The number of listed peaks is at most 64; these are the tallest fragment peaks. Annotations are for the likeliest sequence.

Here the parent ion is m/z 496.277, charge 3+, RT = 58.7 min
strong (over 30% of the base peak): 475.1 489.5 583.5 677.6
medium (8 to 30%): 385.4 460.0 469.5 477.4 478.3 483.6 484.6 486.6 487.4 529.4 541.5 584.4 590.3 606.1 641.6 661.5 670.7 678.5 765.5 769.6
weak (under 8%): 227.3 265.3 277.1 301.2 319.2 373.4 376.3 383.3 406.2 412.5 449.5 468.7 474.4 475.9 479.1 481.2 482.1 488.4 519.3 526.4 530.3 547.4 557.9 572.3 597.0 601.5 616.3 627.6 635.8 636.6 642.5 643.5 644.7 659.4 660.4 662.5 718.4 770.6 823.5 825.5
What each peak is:
y3 +ILK: 373.4
y5 +ID: 601.5
y7 +PA: 769.6
y7++: 385.4
y8++ +K: 449.5
y9++ +A: 484.6
y10++ +L: 541.5
y11++ +E: 606.1
b2 +M[+15.9949]E: 277.1
b3 +E: 406.2
b4 +L: 519.3
b5 +A: 590.3
b6 +K: 718.4
y12++ or b12++: 670.7
y7 13C: 770.6
Ranked matches:
  M[+15.9949]EELAKPAIDILK 99%
PTMs: oxidation on M1
Theoretical neutral mass: 1485.8113 Da
Bond coverage: 7 of 12
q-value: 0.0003
Observed mass: 1485.809 Da
Order taken from the database: M1-E2, P7-A8, I9-D10, I11-K13

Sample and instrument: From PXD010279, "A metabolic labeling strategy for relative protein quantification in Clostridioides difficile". Sample from Clostridioides difficile 630. Conditions of this sample: strain: 630Δerm; material: cells; extract: cytosolic protein fraction; medium: brain heart infusion (BHI) complex medium; time: late exponential phase; internal standard: 15N-labelled cells grown on 15N-CDCM. Digestion enzyme: trypsin. Note that the data were acquired on LTQ Orbitrap Velos with CID fragmentation. Fragment tolerance: 0.5 m/z.